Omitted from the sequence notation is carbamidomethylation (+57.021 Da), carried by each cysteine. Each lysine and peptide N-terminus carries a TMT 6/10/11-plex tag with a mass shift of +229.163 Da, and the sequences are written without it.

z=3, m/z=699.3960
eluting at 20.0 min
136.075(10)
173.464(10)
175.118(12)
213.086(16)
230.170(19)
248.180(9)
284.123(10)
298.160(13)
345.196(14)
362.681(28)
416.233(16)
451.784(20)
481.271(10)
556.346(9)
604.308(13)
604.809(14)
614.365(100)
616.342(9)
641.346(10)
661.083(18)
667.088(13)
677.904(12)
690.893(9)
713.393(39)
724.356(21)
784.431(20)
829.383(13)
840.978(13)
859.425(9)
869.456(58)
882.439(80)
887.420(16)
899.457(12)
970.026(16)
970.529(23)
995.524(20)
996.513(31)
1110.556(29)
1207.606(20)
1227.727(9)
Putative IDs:
#1 DAPQIDPIDEQLKR | 90%
PTMs: only the fixed ones
Molecular formula: C86[13C]8H156N22[15N]2O29
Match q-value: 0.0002
From protein: Actin-related protein (CTHT_0007280, G0RYN1)
Protein positions: 512-525
Protein's organism: Chaetomium thermophilum
Order not shown by the fragments: P3-Q4, I5-D6, P7-D9, E10-K13
Interpreted peaks: 175.118 (y1+); 230.170 (tag ion); 345.196 (b1+); 416.233 (b2+); 451.784 (y5++); 614.365 (y8++); 641.346 (b4+); 840.978 (y12++); 869.456 (b6+); 1227.727 (y8+)
Probably mixed in: NHNEYPPAISQEFYR [z=3] - 481.271 (b2+); 724.356 (b4+); 829.383 (y6+); 887.420 (b5+); 1110.556 (y9+); 1207.606 (y10+)

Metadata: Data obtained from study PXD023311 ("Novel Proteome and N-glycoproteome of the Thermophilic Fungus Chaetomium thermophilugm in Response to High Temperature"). This one is from Thermochaetoides thermophila. Conditions of this sample: strain: CGMCC 3.17990; material: mycelium; medium: CCM medium; time: 3 days growth; temperature: 30, 50 and 55 °C mixed in one TMT set; fraction: 9. Digested with trypsin. Instrument used: Q Exactive Plus. Fragmentation used: HCD.